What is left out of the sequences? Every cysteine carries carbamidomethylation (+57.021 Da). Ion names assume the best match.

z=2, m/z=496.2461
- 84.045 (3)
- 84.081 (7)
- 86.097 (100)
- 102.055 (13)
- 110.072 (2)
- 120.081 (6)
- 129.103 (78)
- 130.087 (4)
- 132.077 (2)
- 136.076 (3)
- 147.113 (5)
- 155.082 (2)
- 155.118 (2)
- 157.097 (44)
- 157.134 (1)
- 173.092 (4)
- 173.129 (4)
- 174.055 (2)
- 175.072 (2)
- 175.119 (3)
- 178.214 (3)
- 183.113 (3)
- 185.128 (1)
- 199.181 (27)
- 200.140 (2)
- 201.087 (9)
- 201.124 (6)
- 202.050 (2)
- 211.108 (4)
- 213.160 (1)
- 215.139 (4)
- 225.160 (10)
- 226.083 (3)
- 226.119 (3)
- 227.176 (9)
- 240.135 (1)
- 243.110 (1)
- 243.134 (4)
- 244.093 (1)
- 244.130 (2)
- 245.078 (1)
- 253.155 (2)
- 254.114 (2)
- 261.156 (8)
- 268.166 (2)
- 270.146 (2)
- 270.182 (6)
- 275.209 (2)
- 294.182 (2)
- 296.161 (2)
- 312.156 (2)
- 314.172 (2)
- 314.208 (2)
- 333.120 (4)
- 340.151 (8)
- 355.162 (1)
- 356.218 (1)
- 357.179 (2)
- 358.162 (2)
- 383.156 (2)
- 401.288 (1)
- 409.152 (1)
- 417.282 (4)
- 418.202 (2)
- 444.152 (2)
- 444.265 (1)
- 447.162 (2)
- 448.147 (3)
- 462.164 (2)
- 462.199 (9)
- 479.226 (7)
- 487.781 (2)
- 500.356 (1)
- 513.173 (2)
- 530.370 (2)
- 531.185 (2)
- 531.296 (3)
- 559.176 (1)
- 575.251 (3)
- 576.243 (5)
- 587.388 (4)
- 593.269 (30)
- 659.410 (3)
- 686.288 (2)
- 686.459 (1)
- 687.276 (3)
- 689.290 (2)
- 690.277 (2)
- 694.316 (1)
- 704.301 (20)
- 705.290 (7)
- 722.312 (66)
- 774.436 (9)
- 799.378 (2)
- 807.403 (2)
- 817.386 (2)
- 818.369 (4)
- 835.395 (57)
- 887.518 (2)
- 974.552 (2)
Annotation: 175.119 (y1); 462.199 (y4); 722.312 (y6); 835.395 (y7); 418.202 (y7 2+); 157.097 (b2); 270.182 (b3); 817.386 (b8); 704.301 (y6-H2O); 705.290 (y6-NH3); 818.369 (y7-NH3); 799.378 (b8-H2O); 129.103 (a2); 199.181 (internal II-CO); 227.176 (internal II); 86.097 (imm L/I)
Top candidate: VGIIM[Oxidation]DGN[Deamidated]R (confidence 0.90)
Formula: C40H70N12O15S
Theoretical neutral mass: 990.4804 Da
Intensity explained: 61%
Cleavages seen: 4 of 8
Neutral mass: 990.478 Da

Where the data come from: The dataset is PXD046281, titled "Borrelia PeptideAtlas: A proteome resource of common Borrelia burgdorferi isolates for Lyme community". Source species: Borreliella burgdorferi. Experimental condition: run type: fraction series; strain: B31-5A4; extract: total proteome, high pH reversed-phase fractionation; fraction: fraction 2.